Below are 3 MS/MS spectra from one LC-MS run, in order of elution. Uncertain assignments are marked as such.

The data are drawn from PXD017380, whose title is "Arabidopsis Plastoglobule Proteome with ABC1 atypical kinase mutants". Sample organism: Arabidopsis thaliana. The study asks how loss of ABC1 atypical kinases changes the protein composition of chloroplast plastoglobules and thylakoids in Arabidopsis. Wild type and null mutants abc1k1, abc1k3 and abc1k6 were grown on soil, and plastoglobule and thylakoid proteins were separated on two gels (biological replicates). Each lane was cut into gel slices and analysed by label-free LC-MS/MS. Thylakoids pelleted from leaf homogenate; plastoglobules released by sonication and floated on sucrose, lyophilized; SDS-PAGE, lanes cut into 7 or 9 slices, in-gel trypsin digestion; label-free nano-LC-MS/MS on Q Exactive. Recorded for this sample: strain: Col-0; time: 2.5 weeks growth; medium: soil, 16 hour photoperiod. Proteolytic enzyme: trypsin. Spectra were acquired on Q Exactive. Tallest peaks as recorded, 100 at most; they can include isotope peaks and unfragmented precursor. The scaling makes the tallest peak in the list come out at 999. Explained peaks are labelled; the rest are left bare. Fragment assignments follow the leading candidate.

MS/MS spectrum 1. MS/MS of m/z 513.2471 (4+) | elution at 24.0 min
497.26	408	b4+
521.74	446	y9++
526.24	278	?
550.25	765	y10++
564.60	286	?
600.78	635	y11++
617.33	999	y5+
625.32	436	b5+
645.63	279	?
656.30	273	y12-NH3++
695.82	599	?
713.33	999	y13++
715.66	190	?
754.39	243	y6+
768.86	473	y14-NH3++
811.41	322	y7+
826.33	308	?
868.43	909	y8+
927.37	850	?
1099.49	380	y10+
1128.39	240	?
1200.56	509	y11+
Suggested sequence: VM[+15.9949]IHQPQTGC[+71.0371]GGHVEDVR
ID confidence: 90%

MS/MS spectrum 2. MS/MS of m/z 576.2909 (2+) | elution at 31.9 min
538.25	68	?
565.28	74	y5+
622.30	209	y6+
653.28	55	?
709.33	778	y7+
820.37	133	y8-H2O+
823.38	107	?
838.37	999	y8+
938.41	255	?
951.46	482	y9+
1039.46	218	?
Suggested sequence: SLIESGFGADR
ID confidence: 99%
Bond coverage: 5 of 10; From protein: F9L1.8 protein (FNRL, Q9XI55)

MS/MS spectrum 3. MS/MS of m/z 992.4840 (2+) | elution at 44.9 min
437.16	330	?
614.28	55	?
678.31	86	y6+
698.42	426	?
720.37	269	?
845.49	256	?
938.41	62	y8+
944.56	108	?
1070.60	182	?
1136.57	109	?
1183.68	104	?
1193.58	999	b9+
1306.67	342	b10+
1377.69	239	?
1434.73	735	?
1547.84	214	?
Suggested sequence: VYEENRRVM[+15.9949]LEEADSK
ID confidence: 60%
Competing matches: anything else [40%]